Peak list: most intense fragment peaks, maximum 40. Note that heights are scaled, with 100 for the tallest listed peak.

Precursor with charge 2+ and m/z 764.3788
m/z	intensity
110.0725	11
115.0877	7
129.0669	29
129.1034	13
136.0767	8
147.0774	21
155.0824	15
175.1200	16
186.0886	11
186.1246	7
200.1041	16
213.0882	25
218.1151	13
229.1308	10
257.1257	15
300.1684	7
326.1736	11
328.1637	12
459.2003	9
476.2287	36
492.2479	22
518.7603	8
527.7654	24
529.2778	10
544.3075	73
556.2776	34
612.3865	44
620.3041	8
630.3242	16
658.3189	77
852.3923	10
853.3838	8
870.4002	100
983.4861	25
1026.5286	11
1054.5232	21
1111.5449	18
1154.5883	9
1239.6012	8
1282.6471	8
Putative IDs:
  RAETAEPDLAGAGAAGA (near certain, 99%)
PTMs: none
Precursor mass error: +6.9 ppm
Intensity explained: 65%
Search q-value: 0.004
Taxon: Mycolicibacterium smegmatis
Cleavage: one end was not made by the enzyme
Peaks accounted for: 129.0669 y2-H2O, 147.0774 y2, 186.0886 int GAG, 200.1041 y3-H2O, 213.0882 int PD, 218.1151 y3, 257.1257 int AGAG, 326.1736 int PDL, 492.2479 b9 2+, 518.7603 b10-H2O 2+, 527.7654 b10 2+, 529.2778 b5, 556.2776 b11 2+, 620.3041 b13 2+, 630.3242 a6, 658.3189 b6, 852.3923 b8-H2O, 870.4002 b8, 983.4861 b9, 1026.5286 a10, 1054.5232 b10, 1111.5449 b11, 1239.6012 b13

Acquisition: organism=Mycolicibacterium smegmatis MC2 155. Recorded for this sample: strain: MC2155; treatment: anti-FLAG co-immunoprecipitation. Digestion protease: trypsin. Data were collected on Q Exactive.